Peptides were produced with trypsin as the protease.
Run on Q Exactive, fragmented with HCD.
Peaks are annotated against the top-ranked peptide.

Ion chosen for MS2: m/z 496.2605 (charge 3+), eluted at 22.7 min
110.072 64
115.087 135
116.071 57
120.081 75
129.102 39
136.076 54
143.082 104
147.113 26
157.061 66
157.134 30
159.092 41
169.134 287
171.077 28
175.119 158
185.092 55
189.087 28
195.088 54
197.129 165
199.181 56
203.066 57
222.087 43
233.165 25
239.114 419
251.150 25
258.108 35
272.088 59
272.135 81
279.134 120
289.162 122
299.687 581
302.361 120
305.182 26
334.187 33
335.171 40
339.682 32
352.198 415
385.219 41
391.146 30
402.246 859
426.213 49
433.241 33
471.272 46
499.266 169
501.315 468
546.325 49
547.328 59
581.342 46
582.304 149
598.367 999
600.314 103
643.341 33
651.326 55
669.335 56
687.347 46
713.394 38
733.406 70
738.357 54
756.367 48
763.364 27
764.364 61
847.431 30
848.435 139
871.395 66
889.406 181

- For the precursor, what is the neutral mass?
  First m/z − 1.00728, then × 3: 1485.760 Da.

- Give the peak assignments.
  110.07 immonium H | 120.08 immonium F | 169.13 int. PV-CO | 171.08 int. TS-H2O | 175.12 y1+ | 189.09 int. TS | 197.13 int. PV | 203.07 int. SD | 239.11 b2+ | 251.15 int. HL | 272.14 y2-NH3+ | 289.16 y2+ | 299.69 y5++ | 334.19 b3-H2O+ | 335.17 b6-H2O++ | 352.20 b3+ | 385.22 y3-NH3+ | 391.15 int. TSSD | 402.25 y3+ | 471.27 a4+ | 499.27 b4+ | 501.32 y4+ | 581.34 y5-NH3+ | 582.30 b5-H2O+ | 598.37 y5+ | 600.31 b5+ | 669.34 b6-H2O+ | 687.35 b6+ | 713.39 y6+ | 756.37 b7-H2O+ | 871.40 b8-H2O+ | 889.41 b8+

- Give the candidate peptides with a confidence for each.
  1) THLFTSSDPVINR, confident, 99%

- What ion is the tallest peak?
  Peak at m/z 598.367, assigned y5+: the last 5 residues (PVINR), charge 1+.

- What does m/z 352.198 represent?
  That's b3+ at m/z 352.198, in other words the first 3 residues (THL), charge 1+.

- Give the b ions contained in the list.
  b2, b3, b4, b5, b6 and b8.